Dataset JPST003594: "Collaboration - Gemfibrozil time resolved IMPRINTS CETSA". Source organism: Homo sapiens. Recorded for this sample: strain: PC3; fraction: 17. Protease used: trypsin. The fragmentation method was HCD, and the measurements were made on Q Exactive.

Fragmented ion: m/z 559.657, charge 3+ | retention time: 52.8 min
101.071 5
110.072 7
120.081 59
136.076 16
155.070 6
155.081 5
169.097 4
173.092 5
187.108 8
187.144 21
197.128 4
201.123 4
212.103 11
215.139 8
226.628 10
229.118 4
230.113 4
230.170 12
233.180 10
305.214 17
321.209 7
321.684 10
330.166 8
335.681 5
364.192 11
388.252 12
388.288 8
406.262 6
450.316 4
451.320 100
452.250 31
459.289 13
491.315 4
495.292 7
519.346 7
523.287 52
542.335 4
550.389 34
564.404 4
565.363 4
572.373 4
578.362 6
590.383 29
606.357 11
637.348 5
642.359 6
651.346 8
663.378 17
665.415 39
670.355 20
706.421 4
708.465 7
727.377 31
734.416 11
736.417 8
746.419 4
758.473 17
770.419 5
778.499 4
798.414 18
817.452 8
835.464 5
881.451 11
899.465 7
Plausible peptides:
1. [+304.2071]-M[+15.9949]AFGATLDVK[+304.2071] - 99%
Modified residues: a TMTpro tag on the N-terminus, oxidation on M1 and a TMTpro tag on K10
Molecular formula: C63[13C]14H127N13[15N]4O21S
Monoisotopic mass: 1675.9464 Da
Intensity explained: 69%
Bonds covered: 9 of 9
Observed mass: 1675.949 Da
Order taken from the database: none
Fragment matches:
imm. F: 120.081
int(AT-H2O): 155.081
int(AT): 173.092
int(TL-CO): 187.144
int(TL-H2O): 197.128
int(LD-CO): 201.123
int(GAT-H2O): 212.103
int(TL): 215.139
int(LD): 229.118
int(GAT): 230.113
intact tag: 305.214
int(TLD): 330.166
y1: 451.320
b1: 452.250
b2-CH4SO: 459.289
a2: 495.292
b2: 523.287
y2: 550.389
b3-CH4SO: 606.357
a3: 642.359
b4-CH4SO: 663.378
y3: 665.415
b3: 670.355
b4: 727.377
b5-CH4SO: 734.416
a5: 770.419
y4: 778.499
b5: 798.414
b6-CH4SO: 835.464
b6-H2O: 881.451
b6: 899.465